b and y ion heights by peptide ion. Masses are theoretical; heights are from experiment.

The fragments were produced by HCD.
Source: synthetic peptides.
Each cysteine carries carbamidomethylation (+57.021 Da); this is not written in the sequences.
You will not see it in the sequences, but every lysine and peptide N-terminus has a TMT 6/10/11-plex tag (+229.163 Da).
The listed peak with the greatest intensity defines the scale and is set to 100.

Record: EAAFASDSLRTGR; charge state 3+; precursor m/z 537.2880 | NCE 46
175.12	24	y1
232.14	10	y2
245.15	1	y4(2+)
301.69	4	y5(2+)
333.19	26	y3
345.21	41	y6(2+)
359.21	40	b1
402.72	2	y7(2+)
430.25	71	b2
481.75	2	y9(2+)
489.29	2	y4
501.29	100	b3
555.29	2	y10(2+)
590.81	2	y11(2+)
626.33	4	y12(2+)
648.36	36	b4
689.41	3	y6
719.39	8	b5
891.46	2	y8
921.45	5	b7
962.50	1	y9
1121.57	1	b9

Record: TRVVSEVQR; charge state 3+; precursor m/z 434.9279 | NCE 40
175.12	100	y1
244.16	33	b2(2+)
266.15	2	y4(2+)
293.70	4	b3(2+)
303.18	14	y2
331.22	11	b1
343.23	6	b4(2+)
386.75	16	b5(2+)
402.25	34	y3
451.27	77	b6(2+)
500.80	9	b7(2+)
531.29	17	y4
564.83	8	b8(2+)
618.32	76	y5
717.39	34	y6
772.49	2	b5
816.46	19	y7
901.53	20	b6

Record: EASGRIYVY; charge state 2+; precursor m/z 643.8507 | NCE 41
182.08	25	y1
281.15	25	y2
359.21	56	b1
365.71	100	b5(2+)
422.25	12	b6(2+)
430.25	47	b2
503.78	38	b7(2+)
517.28	56	b3
553.31	12	b8(2+)
574.30	44	b4
730.40	6	b5
770.42	12	y6
857.45	19	y7
928.49	72	y8
1006.55	6	b7

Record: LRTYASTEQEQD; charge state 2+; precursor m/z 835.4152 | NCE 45
134.04	61	y1
262.10	16	y2
343.25	43	b1
461.27	42	b6(2+)
499.36	31	b2
511.80	54	b7(2+)
576.32	100	b8(2+)
640.35	52	b9(2+)
704.87	9	b10(2+)
763.47	19	b4
834.50	19	b5
921.54	19	b6
1022.58	21	b7
1151.63	49	b8

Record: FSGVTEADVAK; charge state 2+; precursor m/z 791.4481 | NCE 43
376.28	96	y1
377.24	85	b1
447.31	72	y2
464.27	56	b2
521.29	100	b3
546.38	64	y3
620.36	51	b4
661.41	16	y4
721.41	27	b5
732.45	16	y5
850.45	30	b6
861.49	7	y6
921.49	13	b7
962.54	10	y7
1036.51	56	b8
1061.60	2	y8
1118.63	3	y9
1135.58	7	b9
1205.66	6	y10
1206.62	4	b10

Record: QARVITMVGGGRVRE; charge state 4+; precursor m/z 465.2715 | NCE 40
148.06	16	y1
293.19	47	b3(2+)
304.16	5	y2
337.19	4	y6(2+)
342.72	16	b4(2+)
358.23	36	b1
365.70	11	y7(2+)
399.26	32	b5(2+)
403.23	20	y3
415.24	23	y8(2+)
429.27	28	b2
449.79	100	b6(2+)
480.76	23	y9(2+)
485.95	12	b12(3+)
500.95	8	y14(3+)
515.31	74	b7(2+)
531.28	58	y10(2+)
559.33	11	y4
564.84	14	b8(2+)
587.82	29	y11(2+)
593.35	8	b9(2+)
637.36	23	y12(2+)
673.37	6	y6
730.40	12	y7

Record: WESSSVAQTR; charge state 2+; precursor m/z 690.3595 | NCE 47
175.12	100	y1
276.17	22	y2
404.23	13	y3
416.25	38	b1
475.26	16	y4
545.29	42	b2
574.33	8	y5
632.32	26	b3
661.36	10	y6
719.36	37	b4
748.39	12	y7
806.39	62	b5
835.43	21	y8
905.46	15	b6
964.47	11	y9
976.49	9	b7
1205.60	3	b9

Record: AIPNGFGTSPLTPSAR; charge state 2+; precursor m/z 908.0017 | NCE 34
175.12	12	y1
246.16	1	y2
301.21	98	b1
414.29	100	b2
430.24	14	y4
531.29	3	y5
625.39	4	b4
682.41	4	b5
701.36	3	y14(2+)
741.43	9	y7
828.46	5	y8
829.48	6	b6
886.50	11	b7
929.51	2	y9
986.53	9	y10
987.55	7	b8
1074.58	5	b9
1133.59	2	y11
1190.62	6	y12
1284.71	2	b11
1304.66	3	y13
1401.71	55	y14
1514.80	4	y15

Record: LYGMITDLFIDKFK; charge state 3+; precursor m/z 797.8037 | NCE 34
343.25	100	b1
376.28	33	y1
440.80	93	y3(2+)
498.32	13	y4(2+)
506.32	20	b2
523.34	20	y2
554.86	13	y5(2+)
563.34	7	b3
628.39	13	y6(2+)
684.94	53	y7(2+)
694.38	20	b4
742.45	7	y8(2+)
792.97	13	y9(2+)
807.46	13	b5
880.60	7	y3
915.04	7	y11(2+)
935.03	13	b12(2+)
943.55	20	y12(2+)
995.63	13	y4
1008.57	13	b13(2+)
1023.54	33	b7
1025.08	27	y13(2+)
1136.62	7	b8

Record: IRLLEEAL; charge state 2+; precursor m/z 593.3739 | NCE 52
132.10	100	y1
203.14	25	y2
343.25	83	b1
363.27	14	b4(2+)
427.79	28	b5(2+)
492.31	6	b6(2+)
499.36	22	b2
612.44	8	b3
725.52	6	b4
843.49	3	y7
854.57	11	b5

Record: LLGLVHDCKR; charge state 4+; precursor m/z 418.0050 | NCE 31
175.12	4	y1
315.50	38	y5(3+)
343.25	18	b1
346.71	22	y3(2+)
348.53	8	y6(3+)
386.22	1	y7(3+)
404.22	32	y4(2+)
405.23	5	y8(3+)
456.34	8	b2
472.75	100	y5(2+)
489.30	2	b7(2+)
513.36	61	b3
522.28	41	y6(2+)
578.83	4	y7(2+)
607.34	11	y8(2+)
626.44	42	b4
663.88	4	y9(2+)
725.51	9	b5
807.43	1	y4

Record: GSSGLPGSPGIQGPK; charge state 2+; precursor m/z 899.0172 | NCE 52
287.19	41	b1
374.22	42	b2
376.28	25	y1
461.26	60	b3
473.33	22	y2
518.28	100	b4
530.35	16	y3
631.36	27	b5
658.41	2	y4
728.41	2	b6
785.44	5	b7
872.47	2	b8
925.57	1	y7

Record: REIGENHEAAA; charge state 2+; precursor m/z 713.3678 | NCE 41
161.09	3	y2
386.27	10	b1
407.73	19	b5(2+)
464.76	40	b6(2+)
515.31	7	b2
533.29	32	b7(2+)
597.81	25	b8(2+)
633.33	8	b9(2+)
685.42	8	b4
814.46	34	b5
928.50	100	b6

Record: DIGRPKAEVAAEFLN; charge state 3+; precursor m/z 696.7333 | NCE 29
133.06	57	y1
246.14	32	y2
336.21	5	b4(2+)
345.20	13	b1
393.21	3	y3
563.36	2	b6(2+)
663.40	8	b8(2+)
712.93	8	b9(2+)
748.45	14	b10(2+)
783.97	19	b11(2+)
848.49	100	b12(2+)
872.50	3	y14(2+)
922.03	57	b13(2+)
978.57	10	b14(2+)